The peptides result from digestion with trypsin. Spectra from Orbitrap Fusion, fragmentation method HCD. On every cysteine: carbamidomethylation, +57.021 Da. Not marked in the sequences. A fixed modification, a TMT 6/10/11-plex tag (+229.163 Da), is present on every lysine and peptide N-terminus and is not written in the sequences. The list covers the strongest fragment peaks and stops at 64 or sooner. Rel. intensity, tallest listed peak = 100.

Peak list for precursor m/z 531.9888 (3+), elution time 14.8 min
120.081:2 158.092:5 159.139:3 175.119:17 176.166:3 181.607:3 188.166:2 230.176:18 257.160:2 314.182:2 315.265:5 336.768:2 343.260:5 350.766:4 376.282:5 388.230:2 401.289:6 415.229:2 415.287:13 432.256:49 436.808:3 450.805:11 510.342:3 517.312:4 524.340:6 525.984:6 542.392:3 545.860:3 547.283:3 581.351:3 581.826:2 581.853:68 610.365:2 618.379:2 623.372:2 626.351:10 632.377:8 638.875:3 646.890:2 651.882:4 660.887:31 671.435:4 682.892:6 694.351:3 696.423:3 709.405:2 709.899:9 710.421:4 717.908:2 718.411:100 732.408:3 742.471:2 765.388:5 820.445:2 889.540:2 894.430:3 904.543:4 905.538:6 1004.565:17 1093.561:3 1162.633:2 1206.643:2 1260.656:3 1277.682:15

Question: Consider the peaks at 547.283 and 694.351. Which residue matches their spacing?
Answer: The spacing comes out at 147.068. That corresponds to phenylalanine (F), residue mass 147.068.

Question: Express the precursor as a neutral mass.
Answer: Result 1592.945 Da; calc: (m/z − 1.00728) × 3.

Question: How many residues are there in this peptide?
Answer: Its length is 10 residues.

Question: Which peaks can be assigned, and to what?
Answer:
| m/z | ion |
|---|---|
| 175.12 | y1 +R |
| 432.26 | y4 +TGV |
| 547.28 | y5 +D |
| 694.35 | y6 +F |
| 765.39 | y7 +A |
| 894.43 | y8 +E |
| 626.35 | y9++ +K |
| 343.26 | b1 +I |
| 350.77 | b2++ +K |
| 415.29 | b3++ +E |
| 450.81 | b4++ +A |
| 524.34 | b5++ +F |
| 581.85 | b6++ +D |
| 632.38 | b7++ +T |
| 660.89 | b8++ +G |
| 710.42 | b9++ +V |
| 158.09 | y1-NH3 |
| 257.16 | y2-NH3 |
| 314.18 | y3-NH3 |
| 415.23 | y4-NH3 |
| 623.37 | b7-H2O++ |
| 651.88 | b8-H2O++ |
| 315.27 | a1 |
| 525.98 | precursor-H2O+++ |
| 120.08 | F immonium |

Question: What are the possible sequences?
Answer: IKEAFDTGVR
Match confidence: high

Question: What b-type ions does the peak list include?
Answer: b1, b2, b3, b4, b5, b6, b7, b8 and b9.